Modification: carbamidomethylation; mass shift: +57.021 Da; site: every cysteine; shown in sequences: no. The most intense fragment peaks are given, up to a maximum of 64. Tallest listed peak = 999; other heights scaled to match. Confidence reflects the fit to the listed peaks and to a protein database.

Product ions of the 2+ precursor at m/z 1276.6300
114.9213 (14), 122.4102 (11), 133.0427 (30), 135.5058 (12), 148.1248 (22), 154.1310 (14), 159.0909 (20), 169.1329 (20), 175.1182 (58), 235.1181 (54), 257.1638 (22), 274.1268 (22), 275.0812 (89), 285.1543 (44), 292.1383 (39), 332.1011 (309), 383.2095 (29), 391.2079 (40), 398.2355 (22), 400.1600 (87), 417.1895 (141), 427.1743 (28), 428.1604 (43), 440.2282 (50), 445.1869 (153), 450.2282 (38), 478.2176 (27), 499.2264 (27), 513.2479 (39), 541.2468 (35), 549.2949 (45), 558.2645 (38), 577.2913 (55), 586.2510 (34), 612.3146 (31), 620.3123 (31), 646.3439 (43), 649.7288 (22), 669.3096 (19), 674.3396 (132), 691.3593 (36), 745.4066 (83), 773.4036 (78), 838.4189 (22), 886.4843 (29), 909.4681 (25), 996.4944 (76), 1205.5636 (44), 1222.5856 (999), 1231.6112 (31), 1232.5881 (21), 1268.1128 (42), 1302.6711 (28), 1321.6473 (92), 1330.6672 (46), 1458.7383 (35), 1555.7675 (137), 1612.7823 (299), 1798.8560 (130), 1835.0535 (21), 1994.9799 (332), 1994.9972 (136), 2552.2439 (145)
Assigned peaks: {"y1": 175.1182, "y5": 620.3123, "y6": 691.3593, "y7": 838.4189, "y8": 909.4681, "y9": 996.4944, "y11": 1222.5856, "y12": 1321.6473, "y13": 1458.7383, "y14": 1555.7675, "y15": 1612.7823, "y16": 1798.8560, "y18": 1994.9972, "b2": 275.0812, "b3": 332.1011, "b4": 445.1869, "b5": 558.2645, "b11": 1231.6112, "b12": 1330.6672, "y6-17": 674.3396, "y11-17": 1205.5636, "b4-18": 427.1743, "b4-17": 428.1604, "b5-17": 541.2468, "a1": 133.0427, "a4": 417.1895, "a12": 1302.6711, "parent-17^2+": 1268.1128, "parent": 2552.2439, "int(PH)": 235.1181, "int(NGL)": 285.1543, "int(GPH)": 292.1383, "int(PVW)": 383.2095, "int(GPHV)": 391.2079, "int(NGLL)": 398.2355, "int(PVWG)": 440.2282, "int(WGPH)": 478.2176, "imm. W": 159.0909}
Sequence: CNGLLPVWGPHVPESAFATCLAR - 99%
Modifications: only the fixed ones; Elemental formula: C114H174N32O31S2; Matched intensity: 77%; Residues whose order the peaks leave open: C1-N2, P6-V7, P13-E14, T19-A22

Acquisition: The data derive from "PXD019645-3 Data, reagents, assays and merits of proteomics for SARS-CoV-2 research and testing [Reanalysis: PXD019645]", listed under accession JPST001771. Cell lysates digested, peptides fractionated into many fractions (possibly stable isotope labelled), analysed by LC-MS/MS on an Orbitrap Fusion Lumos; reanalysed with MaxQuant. Conditions of this sample: material: cells. Protein cleavage by trypsin. The measurements were made on Orbitrap Fusion Lumos.